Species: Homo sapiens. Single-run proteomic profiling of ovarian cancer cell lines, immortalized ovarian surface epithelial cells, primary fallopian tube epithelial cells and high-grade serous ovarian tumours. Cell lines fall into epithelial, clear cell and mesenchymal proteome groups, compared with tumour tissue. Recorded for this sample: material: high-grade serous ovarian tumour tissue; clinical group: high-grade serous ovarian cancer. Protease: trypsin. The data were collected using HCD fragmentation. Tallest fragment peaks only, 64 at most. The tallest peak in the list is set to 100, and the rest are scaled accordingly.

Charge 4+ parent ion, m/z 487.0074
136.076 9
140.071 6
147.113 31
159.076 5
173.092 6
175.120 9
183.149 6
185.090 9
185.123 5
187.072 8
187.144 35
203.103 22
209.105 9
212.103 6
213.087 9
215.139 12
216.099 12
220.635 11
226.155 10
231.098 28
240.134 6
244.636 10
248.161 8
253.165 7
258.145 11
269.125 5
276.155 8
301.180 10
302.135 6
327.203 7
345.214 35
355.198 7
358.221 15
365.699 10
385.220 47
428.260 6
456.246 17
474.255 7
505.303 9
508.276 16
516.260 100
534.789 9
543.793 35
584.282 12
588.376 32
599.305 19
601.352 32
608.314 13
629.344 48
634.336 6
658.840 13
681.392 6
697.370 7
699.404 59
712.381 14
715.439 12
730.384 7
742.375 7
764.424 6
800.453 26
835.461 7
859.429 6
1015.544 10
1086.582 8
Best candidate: IRDMITEASQTPKEPTK (confident, 99%)
Modified residues: none; Share of listed intensity explained: 76%; Backbone bonds with an ion: 12 of 16; From protein: Large ribosomal subunit protein mL62 (MRPL58, Q14197); Residues: 154-170; Taxon: Homo sapiens; Neutral mass: 1944.000 Da
Fragment assignments: 147.113 is y1; 159.076 is int AS; 187.144 is int IT-CO; 203.103 is int TE-CO; 213.087 is int TE-H2O; 215.139 is int IT; 216.099 is int SQ; 226.155 is int PK; 231.098 is int TE; 240.134 is int KE-H2O; 248.161 is y2; 253.165 is b2-NH3; 258.145 is int KE; 302.135 is int TEA; 327.203 is y3-H2O; 345.214 is y3; 355.198 is int PKE; 365.699 is b6^2+; 385.220 is b3; 456.246 is y4-H2O; 474.255 is y4; 508.276 is y9^2+; 516.260 is b4; 534.789 is y10-H2O^2+; 543.793 is y10^2+; 599.305 is y11-H2O^2+; 601.352 is a5; 608.314 is y11^2+; 629.344 is b5; 658.840 is y12^2+; 681.392 is y6-H2O; 699.404 is y6; 712.381 is b6-H2O; 800.453 is y7; 859.429 is b7; 1015.544 is y9; 1086.582 is y10